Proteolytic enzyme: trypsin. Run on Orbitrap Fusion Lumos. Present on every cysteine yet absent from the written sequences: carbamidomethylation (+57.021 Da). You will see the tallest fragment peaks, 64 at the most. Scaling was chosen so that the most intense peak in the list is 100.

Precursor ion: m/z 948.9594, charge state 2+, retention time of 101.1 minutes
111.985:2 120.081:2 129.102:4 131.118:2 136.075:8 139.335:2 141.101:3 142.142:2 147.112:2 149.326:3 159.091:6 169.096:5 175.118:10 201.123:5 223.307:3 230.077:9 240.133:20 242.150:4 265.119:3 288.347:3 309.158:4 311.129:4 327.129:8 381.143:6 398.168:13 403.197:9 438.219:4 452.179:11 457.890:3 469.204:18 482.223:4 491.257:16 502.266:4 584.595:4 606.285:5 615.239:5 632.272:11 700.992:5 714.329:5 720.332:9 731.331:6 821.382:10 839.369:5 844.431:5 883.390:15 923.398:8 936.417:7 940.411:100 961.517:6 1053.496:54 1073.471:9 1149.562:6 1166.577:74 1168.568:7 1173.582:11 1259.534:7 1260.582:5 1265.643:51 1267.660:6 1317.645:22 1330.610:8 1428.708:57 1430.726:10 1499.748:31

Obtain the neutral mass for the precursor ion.
Taking the proton mass 1.00728 off the m/z and then multiplying by 2 gives 1895.904 Da.

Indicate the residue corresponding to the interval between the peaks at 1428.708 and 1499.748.
The interval measures 71.040 and matches alanine (A), residue mass 71.037.

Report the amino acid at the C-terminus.
R (arginine).

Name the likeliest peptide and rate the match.
DNPAAYVLLGYNDTTNR, almost certain, 99%

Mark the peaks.
175.118 = y1; 491.257 = y4; 606.285 = y5; 720.332 = y6; 883.390 = y7; 940.411 = y8; 1053.496 = y9; 1166.577 = y10; 1265.643 = y11; 1428.708 = y12; 1499.748 = y13; 230.077 = b2; 327.129 = b3; 398.168 = b4; 469.204 = b5; 632.272 = b6; 731.331 = b7; 1149.562 = y10-NH3; 381.143 = b4-NH3; 452.179 = b5-NH3; 615.239 = b6-NH3; 141.101 = int. PA-CO; 169.096 = int. PA; 240.133 = int. PAA; 403.197 = int. PAAY; 502.266 = int. PAAYV; 136.075 = Imm-Y

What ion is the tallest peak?
The peak at m/z 940.411 is assigned to y8, which represents the last 8 residues (GYNDTTNR), charge 1+.